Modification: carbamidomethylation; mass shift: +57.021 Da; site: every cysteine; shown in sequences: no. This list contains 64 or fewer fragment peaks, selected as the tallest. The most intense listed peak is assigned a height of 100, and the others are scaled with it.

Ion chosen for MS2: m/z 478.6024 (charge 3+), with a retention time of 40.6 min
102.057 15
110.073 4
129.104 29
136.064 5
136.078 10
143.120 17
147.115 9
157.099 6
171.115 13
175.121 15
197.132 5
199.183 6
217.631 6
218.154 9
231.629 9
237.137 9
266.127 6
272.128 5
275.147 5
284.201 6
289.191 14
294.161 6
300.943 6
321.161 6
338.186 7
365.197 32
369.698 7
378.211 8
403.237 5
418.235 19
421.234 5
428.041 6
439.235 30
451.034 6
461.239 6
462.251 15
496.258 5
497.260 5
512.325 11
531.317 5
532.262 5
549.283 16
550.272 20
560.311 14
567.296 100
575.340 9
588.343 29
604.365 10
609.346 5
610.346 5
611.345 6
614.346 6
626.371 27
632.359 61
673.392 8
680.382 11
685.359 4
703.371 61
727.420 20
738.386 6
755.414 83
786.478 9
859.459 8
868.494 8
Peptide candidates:
1) VHGAPLGVDGIEAAK (99%)
Modified residues: none
Monoisotopic mass: 1432.7674 Da
Precursor mass error: +12.5 ppm
Matched intensity: 41%
Bond coverage: 13 of 14
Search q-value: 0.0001
Protein match: Transketolase (tkt, A0AAW9JZU0)
Taxon: Carnobacterium maltaromaticum
Observed mass: 1432.785 Da
Stretches of unproven order: V1-H2
Peak assignments:
102.057 15 E immonium
110.073 4 H immonium
129.104 29 y1-H2O+
136.064 5 unassigned
136.078 10 unassigned
143.120 17 unassigned
147.115 9 y1+
157.099 6 unassigned
171.115 13 unassigned
175.121 15 unassigned
197.132 5 unassigned
199.183 6 unassigned
217.631 6 unassigned
218.154 9 y2+
231.629 9 b5++
237.137 9 b2+
266.127 6 int(HGA)
272.128 5 int(GVD)
275.147 5 unassigned
284.201 6 unassigned
289.191 14 y3+
294.161 6 b3+
300.943 6 unassigned
321.161 6 unassigned
338.186 7 unassigned
365.197 32 b4+
369.698 7 unassigned
378.211 8 unassigned
403.237 5 unassigned
418.235 19 y4+
421.234 5 y9-H2O++
428.041 6 unassigned
439.235 30 unassigned
451.034 6 unassigned
461.239 6 unassigned
462.251 15 b5+
496.258 5 unassigned
497.260 5 unassigned
512.325 11 unassigned
531.317 5 y5+
532.262 5 unassigned
549.283 16 unassigned
550.272 20 unassigned
560.311 14 unassigned
567.296 100 unassigned
575.340 9 b6+
588.343 29 y6+
604.365 10 a7+
609.346 5 unassigned
610.346 5 unassigned
611.345 6 unassigned
614.346 6 b7-H2O+
626.371 27 unassigned
632.359 61 b7+
673.392 8 unassigned
680.382 11 unassigned
685.359 4 y7-H2O+
703.371 61 y7+
727.420 20 unassigned
738.386 6 unassigned
755.414 83 unassigned
786.478 9 unassigned
859.459 8 y9+
868.494 8 unassigned

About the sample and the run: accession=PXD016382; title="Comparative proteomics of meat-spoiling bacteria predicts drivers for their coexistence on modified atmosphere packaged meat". Enzymatic digestion was performed using trypsin. Run on Q Exactive HF-X, fragmented with HCD.